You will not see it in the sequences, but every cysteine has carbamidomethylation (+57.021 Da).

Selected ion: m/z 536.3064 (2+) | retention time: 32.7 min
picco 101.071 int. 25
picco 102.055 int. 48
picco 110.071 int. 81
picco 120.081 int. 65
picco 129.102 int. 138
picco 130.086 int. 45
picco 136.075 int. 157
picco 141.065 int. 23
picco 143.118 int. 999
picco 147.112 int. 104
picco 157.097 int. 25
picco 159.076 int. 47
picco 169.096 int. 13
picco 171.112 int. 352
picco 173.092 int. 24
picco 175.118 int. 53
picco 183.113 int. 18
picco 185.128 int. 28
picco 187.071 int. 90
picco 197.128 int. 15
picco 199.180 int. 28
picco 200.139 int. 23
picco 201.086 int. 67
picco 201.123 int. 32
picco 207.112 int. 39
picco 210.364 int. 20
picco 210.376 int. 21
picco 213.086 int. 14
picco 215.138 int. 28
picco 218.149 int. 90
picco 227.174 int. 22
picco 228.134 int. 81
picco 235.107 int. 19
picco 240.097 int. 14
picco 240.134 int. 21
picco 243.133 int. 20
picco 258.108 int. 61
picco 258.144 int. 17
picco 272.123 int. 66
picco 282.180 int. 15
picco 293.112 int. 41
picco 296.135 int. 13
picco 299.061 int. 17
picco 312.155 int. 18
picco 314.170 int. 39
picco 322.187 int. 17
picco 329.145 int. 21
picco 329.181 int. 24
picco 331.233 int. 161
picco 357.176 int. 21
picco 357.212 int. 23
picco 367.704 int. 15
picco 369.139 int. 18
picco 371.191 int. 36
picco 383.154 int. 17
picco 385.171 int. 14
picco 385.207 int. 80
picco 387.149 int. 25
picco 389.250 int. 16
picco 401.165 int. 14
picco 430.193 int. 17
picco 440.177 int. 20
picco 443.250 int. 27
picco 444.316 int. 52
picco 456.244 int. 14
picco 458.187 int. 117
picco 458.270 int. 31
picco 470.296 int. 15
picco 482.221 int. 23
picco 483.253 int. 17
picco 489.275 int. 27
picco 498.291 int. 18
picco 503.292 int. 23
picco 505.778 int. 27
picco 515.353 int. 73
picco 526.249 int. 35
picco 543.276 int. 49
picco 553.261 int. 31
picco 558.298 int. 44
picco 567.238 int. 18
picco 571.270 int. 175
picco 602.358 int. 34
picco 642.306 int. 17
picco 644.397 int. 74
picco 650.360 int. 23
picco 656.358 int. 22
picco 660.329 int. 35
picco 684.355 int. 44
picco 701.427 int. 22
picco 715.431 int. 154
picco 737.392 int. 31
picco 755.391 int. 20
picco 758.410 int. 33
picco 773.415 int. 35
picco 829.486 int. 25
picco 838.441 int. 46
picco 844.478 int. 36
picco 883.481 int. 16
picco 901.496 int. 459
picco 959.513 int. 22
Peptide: AVGEAEAIIAK
Est. probability: 0.99
Mods: none
Chemical formula: C47H82N12O16
Calculated mass: 1070.5972 Da
Mass error: +1.0 ppm
Matched intensity: 64%
Bond coverage: 9 of 10
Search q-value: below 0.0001
Source protein: Stomatin-like protein 2, mitochondrial (LOC116297468, A0A6P8IA31)
Observed mass: 1070.598 Da
Order not shown by the fragments: A1-V2
What each peak is: 143.12 [a2+], 901.50 [y9+], 171.11 [b2+], 331.23 [y3+], 715.43 [y7+], 129.10 [y1-H2O+], 147.11 [y1+], 218.15 [y2+], 187.07 [internal-GE], 228.13 [b3+], 385.21 [internal-AEAI], 644.40 [y6+], 515.35 [y5+], 201.09 [internal-EA], 272.12 [internal-AEA], 258.11 [internal-GEA], 444.32 [y4+], 102.06 [Imm-E], 159.08 [internal-GE-CO], 130.09 [y1-NH3+], 314.17 [internal-EAI], 844.48 [y8+], 201.12 [y2-NH3+], 199.18 [internal-II-CO], 185.13 [internal-AI], 157.10 [internal-VG], 387.15 [internal-GEAE], 173.09 [internal-EA-CO], 329.18 [a4+], 200.14 [a3+], 227.17 [internal-II], 357.18 [b4+], 883.48 [y9-H2O+], 240.10 [internal-GEA-H2O], 401.17 [internal-EAEA]

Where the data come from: Organism of origin: Actinia fragacea. Experimental condition: material: nematocysts; extract: SDT buffer protein extract, trypsin digest. Digest: trypsin. Instrument used: Q Exactive HF.